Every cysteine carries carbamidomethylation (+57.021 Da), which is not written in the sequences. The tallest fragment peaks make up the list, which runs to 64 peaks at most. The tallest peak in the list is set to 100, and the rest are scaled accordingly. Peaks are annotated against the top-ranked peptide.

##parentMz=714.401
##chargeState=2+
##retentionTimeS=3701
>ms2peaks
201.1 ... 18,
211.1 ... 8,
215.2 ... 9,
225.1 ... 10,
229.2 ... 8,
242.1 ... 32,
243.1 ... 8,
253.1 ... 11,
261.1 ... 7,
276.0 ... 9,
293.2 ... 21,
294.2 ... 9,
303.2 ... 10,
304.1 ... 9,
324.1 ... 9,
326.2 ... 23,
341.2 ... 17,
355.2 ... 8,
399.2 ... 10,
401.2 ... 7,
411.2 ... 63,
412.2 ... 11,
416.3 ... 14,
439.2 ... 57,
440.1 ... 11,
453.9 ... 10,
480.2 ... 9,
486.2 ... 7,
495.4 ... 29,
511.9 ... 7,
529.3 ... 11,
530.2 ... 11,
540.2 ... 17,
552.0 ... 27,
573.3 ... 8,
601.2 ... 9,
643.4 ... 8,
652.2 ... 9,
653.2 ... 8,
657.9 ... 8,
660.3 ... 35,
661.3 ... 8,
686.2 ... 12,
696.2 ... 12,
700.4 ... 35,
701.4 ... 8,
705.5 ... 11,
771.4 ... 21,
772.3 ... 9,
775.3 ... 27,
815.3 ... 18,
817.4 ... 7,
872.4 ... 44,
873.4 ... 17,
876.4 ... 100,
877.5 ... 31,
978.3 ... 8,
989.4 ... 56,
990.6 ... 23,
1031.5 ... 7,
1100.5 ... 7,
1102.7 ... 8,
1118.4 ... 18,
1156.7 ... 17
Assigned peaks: 211.1 is b2, 303.2 is y2, 399.2 is y3-NH3, 411.2 is a4, 416.3 is y3, 439.2 is b4, 440.1 is b4 M+1, 486.2 is y8-H2O²⁺, 495.4 is y8²⁺, 529.3 is y4, 643.4 is y5-NH3, 653.2 is b6, 660.3 is y5, 661.3 is y5 M+1, 705.5 is prec-H2O²⁺, 775.3 is y6, 876.4 is y7, 877.5 is y7 M+1, 989.4 is y8, 990.6 is y8 M+1, 1102.7 is y9
Top candidate: [Gln->pyro-Glu]-QVDIITDMLIKR (prob. 0.99)
Modified residues: cyclisation to pyroglutamate on the N-terminus; Formula: C63H110N16O19S; Monoisotopic mass: 1426.7854 Da; Explained intensity: 48%; Bond coverage: 9 of 11; From protein: Iron(3+)-hydroxamate-binding protein YxeB (yxeB, P54941); Measured neutral mass: 1426.787 Da

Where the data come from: Sample origin: Bacillus subtilis subsp. subtilis NCIB 3610 = ATCC 6051 = DSM 10. Experimental condition: strain: NCIB 3610; material: pellicle biofilm cells; time: 28 h. The protein sample was treated with trypsin for digestion. Fragmentation was done with HCD. The fragment scans are low resolution (about ±0.5 m/z).